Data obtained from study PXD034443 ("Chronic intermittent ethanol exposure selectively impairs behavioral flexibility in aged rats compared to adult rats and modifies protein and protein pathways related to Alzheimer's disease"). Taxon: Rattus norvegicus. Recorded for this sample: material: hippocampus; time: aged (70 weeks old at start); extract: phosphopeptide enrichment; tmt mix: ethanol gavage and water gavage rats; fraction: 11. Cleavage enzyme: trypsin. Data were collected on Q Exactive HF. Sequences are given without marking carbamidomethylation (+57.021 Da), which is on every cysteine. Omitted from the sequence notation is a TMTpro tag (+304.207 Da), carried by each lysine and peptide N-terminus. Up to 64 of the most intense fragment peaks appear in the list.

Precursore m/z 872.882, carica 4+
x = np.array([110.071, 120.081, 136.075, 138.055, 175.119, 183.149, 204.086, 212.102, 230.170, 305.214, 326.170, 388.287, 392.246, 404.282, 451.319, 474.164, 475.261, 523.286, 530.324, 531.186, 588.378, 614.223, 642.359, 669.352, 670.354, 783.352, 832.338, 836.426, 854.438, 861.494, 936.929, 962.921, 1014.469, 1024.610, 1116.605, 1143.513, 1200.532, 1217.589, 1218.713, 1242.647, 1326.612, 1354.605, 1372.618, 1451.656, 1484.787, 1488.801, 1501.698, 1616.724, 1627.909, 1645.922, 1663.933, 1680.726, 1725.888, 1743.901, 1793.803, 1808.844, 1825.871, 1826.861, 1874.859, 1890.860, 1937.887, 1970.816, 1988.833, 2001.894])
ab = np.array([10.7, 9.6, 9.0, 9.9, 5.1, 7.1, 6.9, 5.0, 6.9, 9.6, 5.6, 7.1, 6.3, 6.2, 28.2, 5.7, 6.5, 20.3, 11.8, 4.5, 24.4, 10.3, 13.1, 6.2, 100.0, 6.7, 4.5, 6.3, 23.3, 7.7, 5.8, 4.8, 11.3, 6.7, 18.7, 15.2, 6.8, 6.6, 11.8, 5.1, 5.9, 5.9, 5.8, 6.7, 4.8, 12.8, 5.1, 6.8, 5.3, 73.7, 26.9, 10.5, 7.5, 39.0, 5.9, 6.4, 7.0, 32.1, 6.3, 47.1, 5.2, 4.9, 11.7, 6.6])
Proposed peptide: SMFPSCEGTAQPLDNSM[Oxidation]GDS[Phospho]DCLHK [60%]; SMFPSCEGTAQPLDNS[Phospho]M[Oxidation]GDSDCLHK [40%]
Source protein: Cannabinoid receptor 1 (Cnr1, P20272) | Location: 411-435
Peak labels, taking the likeliest candidate: 110.071: H immonium, 120.081: F immonium, 305.214: tag ion, 326.170: int PLD, 392.246: b1, 451.319: y1, 474.164: int PSCE, 523.286: b2, 531.186: int PSCEG, 588.378: y2, 642.359: a3, 670.354: b3, 783.352: y11-H3PO4^2, 832.338: y11^2, 836.426: b5-H2O, 854.438: b5, 861.494: y4, 1014.469: b6, 1143.513: b7, 1200.532: b8, 1217.589: y8-H3PO4, 1354.605: b10-H2O, 1372.618: b10, 1451.656: y10-H3PO4, 1680.726: y12-H3PO4, 1793.803: y13-H3PO4, 1890.860: y14-H3PO4, 1970.816: y14-H2O, 1988.833: y14